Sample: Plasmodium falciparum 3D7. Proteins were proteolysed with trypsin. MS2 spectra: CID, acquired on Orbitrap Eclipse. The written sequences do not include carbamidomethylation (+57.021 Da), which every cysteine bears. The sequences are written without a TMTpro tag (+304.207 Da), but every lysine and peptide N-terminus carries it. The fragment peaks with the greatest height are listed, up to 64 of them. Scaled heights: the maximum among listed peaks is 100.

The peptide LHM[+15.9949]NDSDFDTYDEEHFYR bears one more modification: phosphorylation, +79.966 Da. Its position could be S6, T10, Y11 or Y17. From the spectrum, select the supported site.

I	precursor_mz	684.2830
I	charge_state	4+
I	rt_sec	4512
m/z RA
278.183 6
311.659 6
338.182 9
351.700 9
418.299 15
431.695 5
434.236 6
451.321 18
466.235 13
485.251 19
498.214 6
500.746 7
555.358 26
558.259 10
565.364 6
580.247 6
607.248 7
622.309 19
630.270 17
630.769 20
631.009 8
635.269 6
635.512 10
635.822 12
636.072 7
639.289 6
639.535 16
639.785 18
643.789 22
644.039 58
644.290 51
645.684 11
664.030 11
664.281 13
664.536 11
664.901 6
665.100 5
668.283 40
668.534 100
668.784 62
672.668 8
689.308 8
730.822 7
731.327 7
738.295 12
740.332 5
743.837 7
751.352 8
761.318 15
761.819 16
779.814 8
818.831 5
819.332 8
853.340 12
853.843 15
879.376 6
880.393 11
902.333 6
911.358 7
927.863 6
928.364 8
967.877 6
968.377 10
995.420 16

The position is S6, as in LHM[+15.9949]NDS[+79.9663]DFDTYDEEHFYR. Ion evidence (y9++ at 630.270, b9++ at 738.295 and y11++ at 761.318) fits S6, not T10. S6 fits y9++ at 630.270, b9++ at 738.295 and y11++ at 761.318; the alternative, Y11, fails to. ion(s): y3 at 485.251, y4 at 622.309 and y9++ at 630.270 | fits: S6 | does not fit: Y17.

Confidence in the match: 99%
Peak assignments: 278.183 is b2++; 311.659 is y4++; 338.182 is y2; 351.700 is b3++; 418.299 is b1; 431.695 is y6-H2O++; 466.235 is b5++; 485.251 is y3; 498.214 is y7++; 500.746 is b6-H3PO4++; 555.358 is b2; 558.259 is b7-H3PO4++; 607.248 is b7++; 622.309 is y4; 630.270 is y9++; 630.769 is y9++ 13C; 668.283 is prec-CH4SO++++; 668.534 is prec-CH4SO++++ 13C; 668.784 is prec-CH4SO++++ 13C2; 689.308 is b9-H3PO4++; 738.295 is b9++; 751.352 is y5; 761.318 is y11++; 761.819 is y11++ 13C; 779.814 is b10-H2O++; 818.831 is y12++; 819.332 is y12++ 13C; 853.340 is y13-H3PO4++; 853.843 is y13-H3PO4++ 13C; 880.393 is y6; 902.333 is y13++; 927.863 is b12++; 928.364 is b12++ 13C; 967.877 is y15-H3PO4++; 968.377 is y15-H3PO4++ 13C; 995.420 is y7